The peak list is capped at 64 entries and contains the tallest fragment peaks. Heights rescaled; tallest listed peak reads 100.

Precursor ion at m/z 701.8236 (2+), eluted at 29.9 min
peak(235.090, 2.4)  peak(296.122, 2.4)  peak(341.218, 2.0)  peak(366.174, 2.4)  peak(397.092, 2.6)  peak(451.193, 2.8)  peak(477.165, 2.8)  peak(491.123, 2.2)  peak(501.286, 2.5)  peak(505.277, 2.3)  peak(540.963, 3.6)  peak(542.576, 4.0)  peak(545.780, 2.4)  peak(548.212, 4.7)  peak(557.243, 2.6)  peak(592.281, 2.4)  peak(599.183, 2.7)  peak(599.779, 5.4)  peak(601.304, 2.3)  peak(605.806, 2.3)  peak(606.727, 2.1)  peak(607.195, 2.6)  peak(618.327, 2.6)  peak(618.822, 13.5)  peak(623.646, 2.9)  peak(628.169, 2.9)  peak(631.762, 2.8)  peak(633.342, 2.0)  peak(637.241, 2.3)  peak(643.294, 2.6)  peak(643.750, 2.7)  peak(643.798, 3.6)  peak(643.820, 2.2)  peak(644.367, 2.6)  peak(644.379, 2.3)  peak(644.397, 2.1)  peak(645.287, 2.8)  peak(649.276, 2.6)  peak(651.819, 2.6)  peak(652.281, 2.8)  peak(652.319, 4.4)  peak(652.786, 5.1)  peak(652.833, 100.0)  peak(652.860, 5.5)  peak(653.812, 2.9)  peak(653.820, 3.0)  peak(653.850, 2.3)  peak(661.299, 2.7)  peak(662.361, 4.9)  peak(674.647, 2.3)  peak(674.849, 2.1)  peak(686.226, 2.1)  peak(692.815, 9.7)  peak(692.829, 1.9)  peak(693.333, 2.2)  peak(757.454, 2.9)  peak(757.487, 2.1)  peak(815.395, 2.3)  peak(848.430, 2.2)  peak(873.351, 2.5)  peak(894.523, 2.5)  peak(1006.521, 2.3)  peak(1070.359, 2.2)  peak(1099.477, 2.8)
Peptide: S[Phospho]PEDHIGAVLER
Probability: 99%
Molecular formula: C56H92N17O23P
Calculated monoisotopic mass: 1401.6290 Da
Explained intensity: 49%
Cleavages seen: 6 of 11
Protein's organism: Homo sapiens
Measured neutral mass: 1401.633 Da
Identified fragments: prec-98(2+) (652.833), prec-18(2+) (692.815), b5-98 (548.212), b5-18 (628.169), y7 (757.454), b10 (1099.477), b6-98 (661.299), y11(2+) (618.327), y6 (644.367), y8 (894.523), b3-98 (296.122), y9(2+) (505.277), b4-18 (491.123), int. IGAV (341.218)

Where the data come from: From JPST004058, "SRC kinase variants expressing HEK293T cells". Biological source: Homo sapiens. For digestion, trypsin was used.